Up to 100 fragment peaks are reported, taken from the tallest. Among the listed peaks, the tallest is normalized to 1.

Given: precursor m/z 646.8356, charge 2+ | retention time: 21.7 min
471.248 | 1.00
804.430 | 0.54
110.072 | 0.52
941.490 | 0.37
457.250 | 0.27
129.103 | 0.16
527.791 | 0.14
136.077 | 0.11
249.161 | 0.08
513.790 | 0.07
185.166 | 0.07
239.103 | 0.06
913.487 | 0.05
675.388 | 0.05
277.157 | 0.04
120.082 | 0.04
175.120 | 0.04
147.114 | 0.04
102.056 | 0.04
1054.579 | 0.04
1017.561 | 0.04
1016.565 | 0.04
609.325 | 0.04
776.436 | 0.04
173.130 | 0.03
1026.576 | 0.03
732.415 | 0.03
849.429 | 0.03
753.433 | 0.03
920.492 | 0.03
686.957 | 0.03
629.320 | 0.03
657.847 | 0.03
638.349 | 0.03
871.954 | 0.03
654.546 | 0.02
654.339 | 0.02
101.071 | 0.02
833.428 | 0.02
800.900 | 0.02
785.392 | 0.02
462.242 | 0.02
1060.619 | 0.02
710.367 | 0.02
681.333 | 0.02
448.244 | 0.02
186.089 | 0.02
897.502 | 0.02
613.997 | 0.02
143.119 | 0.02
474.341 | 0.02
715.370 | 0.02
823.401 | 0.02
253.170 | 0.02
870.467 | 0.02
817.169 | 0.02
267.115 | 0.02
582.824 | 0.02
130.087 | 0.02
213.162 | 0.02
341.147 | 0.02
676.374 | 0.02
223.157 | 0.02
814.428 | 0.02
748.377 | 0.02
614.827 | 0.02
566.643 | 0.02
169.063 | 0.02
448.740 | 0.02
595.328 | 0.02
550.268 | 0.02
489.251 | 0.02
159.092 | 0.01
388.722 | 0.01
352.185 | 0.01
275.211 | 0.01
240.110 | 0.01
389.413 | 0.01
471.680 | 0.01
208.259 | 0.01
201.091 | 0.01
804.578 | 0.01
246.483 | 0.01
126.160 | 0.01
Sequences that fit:
  LRELYEHIYG [highly likely]
Modifications: none; Formula: C60H89N15O17; Precursor error: +0.4 ppm; Bonds covered: 5 of 9; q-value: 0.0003
Peaks accounted for: 102.056 [Imm-E] | 110.072 [Imm-H] | 136.077 [Imm-Y] | 239.103 [y2] | 249.161 [LY-CO internal] | 253.170 [b2-NH3] | 277.157 [LY internal] | 352.185 [y3] | 462.242 [b7-H2O++] | 471.248 [b7++] | 489.251 [y4] | 527.791 [b8++] | 609.325 [b9++] | 675.388 [b5] | 776.436 [a6] | 804.430 [b6] | 941.490 [b7] | 1026.576 [a8] | 1054.579 [b8]

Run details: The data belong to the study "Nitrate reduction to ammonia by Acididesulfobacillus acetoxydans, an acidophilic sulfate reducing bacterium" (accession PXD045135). Sample source (organism): Acididesulfobacillus acetoxydans. The sample: strain: DSM 29876; material: cells; medium: anoxic basal medium with glycerol and yeast extract; time: mid-exponential phase; treatment: sulfate as electron acceptor (20 mM sulfate). The peptides result from digestion with trypsin. Instrument and fragmentation method: Orbitrap Exploris 480, HCD.